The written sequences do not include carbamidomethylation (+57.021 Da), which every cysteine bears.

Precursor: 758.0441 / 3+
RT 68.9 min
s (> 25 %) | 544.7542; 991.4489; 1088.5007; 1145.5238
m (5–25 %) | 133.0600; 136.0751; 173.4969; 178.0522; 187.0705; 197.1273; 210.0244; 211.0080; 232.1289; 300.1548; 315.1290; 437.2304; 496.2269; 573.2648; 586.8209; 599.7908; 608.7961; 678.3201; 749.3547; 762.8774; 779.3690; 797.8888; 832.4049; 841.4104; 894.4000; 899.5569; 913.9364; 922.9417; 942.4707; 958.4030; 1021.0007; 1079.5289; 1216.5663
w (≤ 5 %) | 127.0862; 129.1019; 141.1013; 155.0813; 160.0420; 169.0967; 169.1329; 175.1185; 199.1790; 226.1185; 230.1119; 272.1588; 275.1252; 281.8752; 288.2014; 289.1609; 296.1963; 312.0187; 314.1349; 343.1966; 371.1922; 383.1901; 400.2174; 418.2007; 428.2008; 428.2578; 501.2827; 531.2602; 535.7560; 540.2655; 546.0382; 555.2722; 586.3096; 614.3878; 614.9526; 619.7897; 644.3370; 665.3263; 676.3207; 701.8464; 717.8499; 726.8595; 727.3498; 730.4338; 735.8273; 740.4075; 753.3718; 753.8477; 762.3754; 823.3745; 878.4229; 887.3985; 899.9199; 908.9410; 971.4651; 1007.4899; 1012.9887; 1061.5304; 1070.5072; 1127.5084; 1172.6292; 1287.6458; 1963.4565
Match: IAKDRDNHCGLATAASYPVVN - 98%
PTMs: only the fixed ones
Mass error: +1.7 ppm
Cleavages seen: 10 of 20
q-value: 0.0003
From protein: Procathepsin L (Ctsl, P06797)
Species: Mus musculus
Observed mass: 2271.110 Da
Order not fixed by the main ion series: I1-D4, R5-A12
Identified fragments: {"y1+ +N": 133.0600, "y2+ +V": 232.1289, "b4+": 428.2578, "b12++": 676.3207, "b13++ +T": 726.8595, "b14++ +A": 762.3754, "b15++ +A": 797.8888, "b16++ +S": 841.4104, "b17++ +Y": 922.9417, "b18++ +P": 971.4651, "b19++ +V": 1021.0007, "b3-NH3+": 296.1963, "b13-H2O++": 717.8499, "b14-H2O++": 753.3718, "b14-NH3++": 753.8477, "b16-H2O++": 832.4049, "b17-H2O++": 913.9364, "b20-H2O++": 1061.5304, "Y immonium": 136.0751, "b14++ 13C": 762.8774}

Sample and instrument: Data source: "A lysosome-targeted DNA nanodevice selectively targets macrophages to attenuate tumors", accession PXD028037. Taxonomy: Mus musculus. Digestion protease: trypsin. Spectra from Orbitrap Fusion Lumos, fragmentation method HCD.